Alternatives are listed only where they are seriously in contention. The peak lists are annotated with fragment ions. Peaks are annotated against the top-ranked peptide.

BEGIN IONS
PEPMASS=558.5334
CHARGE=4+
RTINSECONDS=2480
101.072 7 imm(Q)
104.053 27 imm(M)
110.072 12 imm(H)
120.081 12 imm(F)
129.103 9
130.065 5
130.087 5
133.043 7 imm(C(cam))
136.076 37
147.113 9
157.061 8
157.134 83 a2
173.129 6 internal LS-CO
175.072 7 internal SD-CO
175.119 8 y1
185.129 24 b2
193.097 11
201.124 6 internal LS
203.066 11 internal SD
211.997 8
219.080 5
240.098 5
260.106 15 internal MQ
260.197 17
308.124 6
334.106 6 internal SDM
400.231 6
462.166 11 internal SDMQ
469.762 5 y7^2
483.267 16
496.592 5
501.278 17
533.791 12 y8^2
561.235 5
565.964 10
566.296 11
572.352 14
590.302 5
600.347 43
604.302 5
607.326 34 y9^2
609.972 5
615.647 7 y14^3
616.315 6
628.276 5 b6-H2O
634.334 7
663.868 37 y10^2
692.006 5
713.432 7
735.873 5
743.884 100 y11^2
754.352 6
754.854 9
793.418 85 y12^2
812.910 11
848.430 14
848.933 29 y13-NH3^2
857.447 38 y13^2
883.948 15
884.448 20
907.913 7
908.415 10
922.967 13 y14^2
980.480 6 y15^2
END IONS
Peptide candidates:
#1 ALSDMQVC[+57.0215]LFQEREHVLR (confidence 99%)
Modified residues: carbamidomethylation on C8 | Monoisotopic mass: 2230.0987 Da | Error: +2.6 ppm | Backbone bonds with an ion: 11 of 17

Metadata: The biological source of the sample is Homo sapiens. Conditions of this sample: strain: U2OS; material: cells; method: Q Exactive HF; fraction: F5. Enzyme used for proteolysis: trypsin. Which fragmentation method? HCD.